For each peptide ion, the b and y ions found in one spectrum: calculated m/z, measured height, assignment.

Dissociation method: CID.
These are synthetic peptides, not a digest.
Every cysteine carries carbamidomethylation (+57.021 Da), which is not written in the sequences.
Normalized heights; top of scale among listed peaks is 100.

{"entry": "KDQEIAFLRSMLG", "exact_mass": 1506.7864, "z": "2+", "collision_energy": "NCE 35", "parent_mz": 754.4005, "mz_values": [244.129, 372.188, 407.196, 447.747, 473.256, 501.230, 551.306, 563.297, 568.810, 594.822, 614.314, 632.840, 660.342, 676.381, 685.352, 690.353, 716.884, 823.449, 832.420, 894.487, 945.504, 1007.571, 1101.605, 1136.613, 1188.637, 1264.672, 1319.678, 1379.699], "intensity_values": [9, 3, 1, 3, 1, 5, 10, 32, 3, 7, 23, 3, 52, 33, 16, 2, 95, 52, 13, 100, 15, 47, 7, 18, 2, 29, 4, 38], "ann": ["b2", "b3", "y4", "y8^2", "b8^2", "b4", "b9^2", "y5", "y10^2", "b10^2", "b5", "y11^2", "b11^2", "y6", "b6", "y12^2", "b12^2", "y7", "b7", "y8", "b8", "y9", "b9", "y10", "b10", "y11", "b11", "y12"]}

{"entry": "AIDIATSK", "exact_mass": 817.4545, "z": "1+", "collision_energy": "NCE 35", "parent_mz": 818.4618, "mz_values": [234.145, 300.155, 335.193, 406.230, 413.239, 484.277, 519.314, 585.324, 634.341, 672.356, 747.425], "intensity_values": [2, 29, 41, 40, 14, 21, 100, 23, 33, 16, 2], "ann": ["y2", "b3", "y3", "y4", "b4", "b5", "y5", "b6", "y6", "b7", "y7"]}

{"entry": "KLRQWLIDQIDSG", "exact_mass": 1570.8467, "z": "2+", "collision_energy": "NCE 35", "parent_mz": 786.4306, "mz_values": [391.182, 398.287, 469.800, 519.241, 526.346, 527.314, 591.343, 634.268, 647.885, 705.399, 712.425, 722.383, 747.352, 748.915, 825.509, 860.436, 938.593, 1053.620, 1181.679, 1294.763, 1330.675, 1443.759], "intensity_values": [1, 2, 5, 10, 3, 7, 11, 14, 16, 100, 8, 2, 3, 15, 13, 3, 35, 48, 5, 2, 2, 2], "ann": ["y4", "b3", "b7^2", "y5", "b4", "b8^2", "b9^2", "y6", "b10^2", "b11^2", "b5", "y12^2", "y7", "b12^2", "b6", "y8", "b7", "b8", "b9", "b10", "y11", "y12"]}

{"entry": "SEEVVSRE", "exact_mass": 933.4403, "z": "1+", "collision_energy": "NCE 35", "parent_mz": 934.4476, "mz_values": [304.162, 346.124, 391.194, 445.193, 490.262, 544.261, 589.330, 631.293, 718.373, 787.394, 847.416], "intensity_values": [2, 19, 2, 22, 6, 7, 81, 2, 100, 48, 4], "ann": ["y2", "b3", "y3", "b4", "y4", "b5", "y5", "b6", "y6", "b7", "y7"]}

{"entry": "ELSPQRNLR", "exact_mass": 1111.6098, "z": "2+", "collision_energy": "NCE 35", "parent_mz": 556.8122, "mz_values": [175.119, 243.134, 288.203, 392.233, 402.246, 427.219, 435.749, 492.291, 711.378, 783.458, 825.421, 938.505], "intensity_values": [7, 3, 4, 11, 7, 11, 9, 100, 2, 2, 4, 10], "ann": ["y1", "b2", "y2", "y6^2", "y3", "b4", "y7^2", "y8^2", "b6", "y6", "b7", "b8"]}

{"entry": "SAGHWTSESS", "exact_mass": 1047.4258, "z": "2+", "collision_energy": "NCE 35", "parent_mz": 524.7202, "mz_values": [159.076, 193.082, 216.098, 322.124, 353.157, 364.162, 409.157, 417.175, 428.683, 445.686, 472.199, 481.204, 510.204, 539.236, 640.284, 696.284, 727.316, 856.358, 890.364, 943.390], "intensity_values": [4, 16, 10, 4, 6, 2, 10, 6, 16, 16, 100, 34, 22, 8, 24, 6, 46, 84, 6, 14], "ann": ["b2", "y2", "b3", "y3", "b4", "b7^2", "y4", "y7^2", "b8^2", "y8^2", "b9^2", "y9^2", "y5", "b5", "b6", "y6", "b7", "b8", "y8", "b9"]}

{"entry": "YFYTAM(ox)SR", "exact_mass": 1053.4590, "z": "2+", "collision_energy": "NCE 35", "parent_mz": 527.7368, "mz_values": [175.119, 262.151, 311.139, 372.671, 409.186, 446.205, 474.202, 480.223, 575.250, 581.271, 646.287, 744.334, 793.323, 891.403], "intensity_values": [1, 2, 36, 6, 8, 3, 13, 14, 4, 29, 3, 100, 2, 3], "ann": ["y1", "y2", "b2", "y6^2", "y3", "y7^2", "b3", "y4", "b4", "y5", "b5", "y6", "b6", "y7"]}

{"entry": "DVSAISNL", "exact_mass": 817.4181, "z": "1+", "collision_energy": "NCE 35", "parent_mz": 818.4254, "mz_values": [246.145, 302.135, 333.177, 373.172, 446.261, 486.256, 517.298, 573.288, 604.330, 687.331, 703.398], "intensity_values": [1, 2, 2, 14, 16, 100, 9, 34, 19, 25, 4], "ann": ["y2", "b3", "y3", "b4", "y4", "b5", "y5", "b6", "y6", "b7", "y7"]}

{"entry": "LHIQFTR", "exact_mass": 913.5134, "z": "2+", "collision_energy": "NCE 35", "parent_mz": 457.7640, "mz_values": [175.119, 251.150, 276.167, 364.234, 401.222, 423.235, 492.293, 551.294, 639.361, 664.378, 740.409], "intensity_values": [2, 64, 2, 25, 53, 6, 4, 32, 2, 100, 2], "ann": ["y1", "b2", "y2", "b3", "y6^2", "y3", "b4", "y4", "b5", "y5", "b6"]}

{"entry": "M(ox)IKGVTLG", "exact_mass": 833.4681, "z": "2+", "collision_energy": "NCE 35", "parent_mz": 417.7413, "mz_values": [189.123, 223.625, 261.127, 290.171, 323.683, 344.224, 380.225, 389.239, 446.261, 545.312, 574.356, 646.359, 687.440, 759.443], "intensity_values": [24, 3, 5, 8, 5, 8, 100, 3, 2, 16, 13, 84, 15, 3], "ann": ["y2", "b4^2", "b2", "y3", "b6^2", "y7^2", "b7^2", "y4", "y5", "b5", "y6", "b6", "y7", "b7"]}

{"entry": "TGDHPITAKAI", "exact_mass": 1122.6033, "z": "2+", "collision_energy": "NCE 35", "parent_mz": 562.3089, "mz_values": [203.139, 331.234, 402.271, 411.162, 425.761, 461.243, 483.274, 496.762, 503.319, 508.215, 511.785, 616.403, 621.299, 713.456, 722.347, 793.384, 850.515, 921.479], "intensity_values": [8, 5, 4, 20, 13, 22, 6, 100, 6, 2, 6, 1, 9, 26, 7, 35, 2, 23], "ann": ["y2", "y3", "y4", "b4", "y8^2", "b9^2", "y9^2", "b10^2", "y5", "b5", "y10^2", "y6", "b6", "y7", "b7", "b8", "y8", "b9"]}

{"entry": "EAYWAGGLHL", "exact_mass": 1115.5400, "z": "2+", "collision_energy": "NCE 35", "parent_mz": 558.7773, "mz_values": [201.087, 269.161, 364.150, 377.206, 382.245, 439.266, 458.737, 493.230, 494.256, 496.288, 550.230, 567.325, 621.267, 678.288, 753.404, 848.394, 916.468], "intensity_values": [3, 15, 7, 11, 4, 13, 22, 6, 2, 100, 15, 80, 12, 3, 26, 4, 9], "ann": ["b2", "y2", "b3", "y7^2", "y3", "y4", "y8^2", "b9^2", "y9^2", "y5", "b4", "y6", "b5", "b6", "y7", "b8", "y8"]}

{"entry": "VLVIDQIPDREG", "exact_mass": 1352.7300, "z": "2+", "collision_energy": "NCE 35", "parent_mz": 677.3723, "mz_values": [213.160, 312.228, 361.183, 425.312, 476.210, 521.762, 540.339, 571.296, 573.263, 575.335, 627.838, 639.856, 668.398, 686.347, 781.482, 814.405, 878.535, 929.432, 1042.516, 1141.585, 1149.663], "intensity_values": [4, 7, 2, 4, 2, 2, 6, 10, 100, 5, 2, 26, 15, 13, 53, 11, 1, 17, 16, 9, 3], "ann": ["b2", "b3", "y3", "b4", "y4", "y9^2", "b5", "y10^2", "y5", "b10^2", "y11^2", "b11^2", "b6", "y6", "b7", "y7", "b8", "y8", "y9", "y10", "b10"]}